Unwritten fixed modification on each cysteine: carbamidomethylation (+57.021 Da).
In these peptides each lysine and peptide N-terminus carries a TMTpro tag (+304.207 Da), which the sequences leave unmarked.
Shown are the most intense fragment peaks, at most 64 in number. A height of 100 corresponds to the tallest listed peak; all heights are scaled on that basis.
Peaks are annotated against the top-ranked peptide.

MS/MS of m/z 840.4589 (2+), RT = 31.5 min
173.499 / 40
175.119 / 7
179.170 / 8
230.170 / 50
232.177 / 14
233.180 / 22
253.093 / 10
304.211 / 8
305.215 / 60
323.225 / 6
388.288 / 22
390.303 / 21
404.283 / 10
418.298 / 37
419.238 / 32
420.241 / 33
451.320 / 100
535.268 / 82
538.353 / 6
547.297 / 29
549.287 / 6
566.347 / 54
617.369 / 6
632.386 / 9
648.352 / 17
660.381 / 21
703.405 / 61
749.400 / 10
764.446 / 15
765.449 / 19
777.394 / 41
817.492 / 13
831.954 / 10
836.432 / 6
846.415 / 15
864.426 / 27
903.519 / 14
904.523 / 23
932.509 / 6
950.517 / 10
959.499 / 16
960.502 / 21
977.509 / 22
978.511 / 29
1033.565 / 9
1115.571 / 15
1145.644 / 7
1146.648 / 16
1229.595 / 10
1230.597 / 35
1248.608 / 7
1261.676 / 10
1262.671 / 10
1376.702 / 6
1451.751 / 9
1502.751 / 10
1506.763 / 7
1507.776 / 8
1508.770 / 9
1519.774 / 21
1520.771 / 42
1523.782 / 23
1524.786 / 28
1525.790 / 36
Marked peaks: 305.22 -> cleaved tag, 420.24 -> b1, 451.32 -> y1, 535.27 -> b2, 566.35 -> y2, 648.35 -> b3, 703.41 -> y3, 749.40 -> a4, 777.39 -> b4, 836.43 -> a5, 846.42 -> b5-H2O, 864.43 -> b5, 903.52 -> y5, 959.50 -> b6-H2O, 977.51 -> b6, 1145.64 -> y7, 1229.60 -> b8
ID: DDIESLHDK
Chance of being right: 99%
Mods: only the fixed ones | Calculated mass: 1678.9023 Da | Precursor error: +0.6 ppm | Precursor neutral mass: 1678.903 Da

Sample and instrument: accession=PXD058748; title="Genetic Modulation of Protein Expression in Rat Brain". The biological source of the sample is Rattus norvegicus. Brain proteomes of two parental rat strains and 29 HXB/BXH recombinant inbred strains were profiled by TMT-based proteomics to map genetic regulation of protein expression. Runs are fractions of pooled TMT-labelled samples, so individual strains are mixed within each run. The sample: material: whole brain. The proteins underwent trypsin digestion. Instrument: Orbitrap Fusion (fragmentation by HCD).